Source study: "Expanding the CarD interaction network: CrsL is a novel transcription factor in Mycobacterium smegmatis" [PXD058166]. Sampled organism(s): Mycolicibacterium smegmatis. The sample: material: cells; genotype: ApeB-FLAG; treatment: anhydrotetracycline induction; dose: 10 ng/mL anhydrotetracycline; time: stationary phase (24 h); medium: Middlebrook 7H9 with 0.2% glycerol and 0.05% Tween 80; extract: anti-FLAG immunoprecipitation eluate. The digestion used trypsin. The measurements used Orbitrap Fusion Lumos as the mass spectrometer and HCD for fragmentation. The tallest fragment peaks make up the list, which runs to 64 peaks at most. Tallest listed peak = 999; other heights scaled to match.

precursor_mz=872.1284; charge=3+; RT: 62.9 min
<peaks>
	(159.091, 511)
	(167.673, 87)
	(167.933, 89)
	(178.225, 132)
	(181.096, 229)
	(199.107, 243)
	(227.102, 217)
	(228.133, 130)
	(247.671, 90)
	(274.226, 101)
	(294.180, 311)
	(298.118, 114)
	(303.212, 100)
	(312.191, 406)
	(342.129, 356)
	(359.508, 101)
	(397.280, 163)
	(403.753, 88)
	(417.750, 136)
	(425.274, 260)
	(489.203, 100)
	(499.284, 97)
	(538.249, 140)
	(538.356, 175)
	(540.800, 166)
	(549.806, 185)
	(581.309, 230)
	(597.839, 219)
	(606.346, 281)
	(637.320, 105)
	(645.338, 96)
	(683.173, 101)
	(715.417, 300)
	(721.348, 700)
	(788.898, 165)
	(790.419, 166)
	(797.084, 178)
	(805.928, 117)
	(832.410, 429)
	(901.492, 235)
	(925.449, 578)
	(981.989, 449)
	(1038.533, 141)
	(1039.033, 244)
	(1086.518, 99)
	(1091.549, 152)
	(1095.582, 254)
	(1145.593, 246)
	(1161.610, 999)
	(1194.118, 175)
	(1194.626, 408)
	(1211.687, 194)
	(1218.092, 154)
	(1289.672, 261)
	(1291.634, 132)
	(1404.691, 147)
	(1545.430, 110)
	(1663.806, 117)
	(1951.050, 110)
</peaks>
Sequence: AGVPTLILWSTADQPYWGNQLKR
Certainty: very strong
Lower-ranked matches: none close
Mods: none | Formula: C121H184N32O33 | Calculated mass: 2613.3704 Da | Mass error: -2.7 ppm | Explained intensity: 58% | Backbone bonds with an ion: 13 of 22 | Neutral mass: 2613.363 Da | Stretches of unproven order: A1-V3, T5-L6, T11-A12, P15-Y16, G18-L21, K22-R23
Explained peaks:
<peaks>
	(159.091, 511) imm(W)
	(167.673, 87) ?
	(167.933, 89) ?
	(178.225, 132) ?
	(181.096, 229) internal-PT-H2O
	(199.107, 243) internal-PT
	(227.102, 217) ?
	(228.133, 130) b3
	(247.671, 90) ?
	(274.226, 101) ?
	(294.180, 311) internal-PTL-H2O
	(298.118, 114) ?
	(303.212, 100) y2
	(312.191, 406) internal-PTL
	(342.129, 356) ?
	(359.508, 101) ?
	(397.280, 163) ?
	(403.753, 88) ?
	(417.750, 136) ?
	(425.274, 260) internal-PTLI
	(489.203, 100) ?
	(499.284, 97) ?
	(538.249, 140) ?
	(538.356, 175) internal-PTLIL
	(540.800, 166) ?
	(549.806, 185) ?
	(581.309, 230) y9^2
	(597.839, 219) ?
	(606.346, 281) ?
	(637.320, 105) ?
	(645.338, 96) y10^2
	(683.173, 101) ?
	(715.417, 300) y6
	(721.348, 700) ?
	(788.898, 165) y13^2
	(790.419, 166) ?
	(797.084, 178) ?
	(805.928, 117) ?
	(832.410, 429) y14^2
	(901.492, 235) y7
	(925.449, 578) y15^2
	(981.989, 449) y16^2
	(1038.533, 141) y17^2
	(1039.033, 244) y17^2 iso1
	(1086.518, 99) ?
	(1091.549, 152) ?
	(1095.582, 254) ?
	(1145.593, 246) y19^2
	(1161.610, 999) y9
	(1194.118, 175) y20^2
	(1194.626, 408) y20^2 iso1
	(1211.687, 194) ?
	(1218.092, 154) ?
	(1289.672, 261) y10
	(1291.634, 132) ?
	(1404.691, 147) y11
	(1545.430, 110) ?
	(1663.806, 117) y14
	(1951.050, 110) ?
</peaks>